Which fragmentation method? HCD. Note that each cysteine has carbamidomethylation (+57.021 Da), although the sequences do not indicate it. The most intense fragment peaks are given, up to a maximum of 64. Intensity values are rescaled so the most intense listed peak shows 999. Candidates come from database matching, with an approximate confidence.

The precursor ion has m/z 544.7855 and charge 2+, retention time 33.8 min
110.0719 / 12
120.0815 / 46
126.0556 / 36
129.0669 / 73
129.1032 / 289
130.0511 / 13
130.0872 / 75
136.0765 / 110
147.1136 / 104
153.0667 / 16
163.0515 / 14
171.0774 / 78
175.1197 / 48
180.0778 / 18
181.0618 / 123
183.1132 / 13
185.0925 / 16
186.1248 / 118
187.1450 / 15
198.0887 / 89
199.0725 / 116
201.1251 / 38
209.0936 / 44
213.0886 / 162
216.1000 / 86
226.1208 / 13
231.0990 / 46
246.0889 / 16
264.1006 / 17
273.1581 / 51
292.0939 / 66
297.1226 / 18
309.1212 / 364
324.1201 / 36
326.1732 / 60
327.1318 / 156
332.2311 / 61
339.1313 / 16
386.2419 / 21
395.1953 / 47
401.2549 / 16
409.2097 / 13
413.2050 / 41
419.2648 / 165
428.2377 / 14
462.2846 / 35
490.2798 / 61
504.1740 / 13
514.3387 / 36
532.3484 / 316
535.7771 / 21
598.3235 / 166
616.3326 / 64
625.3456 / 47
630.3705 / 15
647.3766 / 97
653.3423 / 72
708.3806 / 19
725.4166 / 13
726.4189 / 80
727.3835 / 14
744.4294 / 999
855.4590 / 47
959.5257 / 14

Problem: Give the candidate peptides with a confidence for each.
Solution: {"ESQPDLSGKK": "secure"}

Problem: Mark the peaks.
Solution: y1 +K = 147.1136, y3 +GK = 332.2311, y4 +S = 419.2648, y5 +L = 532.3484, y6 +D = 647.3766, y7 +P = 744.4294, y9 +SQ = 959.5257, y1-18 = 129.1032, y1-17 = 130.0872, y4-18 = 401.2549, y5-18 = 514.3387, y7-18 = 726.4189, y8-17 = 855.4590, y8-17^2 = 428.2377, b2-18 = 199.0725, b3-18 = 327.1318, precursor-18^2 = 535.7771, int(LS-18) = 183.1132, int(PD-28) = 185.0925, int(GK) = 186.1248, int(SQ-18) = 198.0887, int(LS) = 201.1251, int(PD) = 213.0886, int(SQ) = 216.1000, int(QP) = 226.1208, int(SGK) = 273.1581, int(PDL) = 326.1732, int(LSGK) = 386.2419, int(PDLS) = 413.2050, int(PDLSGK) = 598.3235

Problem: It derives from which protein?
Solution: Translation initiation factor eIF2B subunit alpha (EIF2B1, Q14232), residues 154 to 163.

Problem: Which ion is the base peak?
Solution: m/z 744.4294 represents y7, namely the last 7 residues (PDLSGKK), charge 1+.

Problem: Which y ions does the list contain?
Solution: y1, y3, y4, y5, y6, y7 and y9.

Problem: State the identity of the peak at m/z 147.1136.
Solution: The ion y1 accounts for m/z 147.1136: the last residue (K), charge 1+.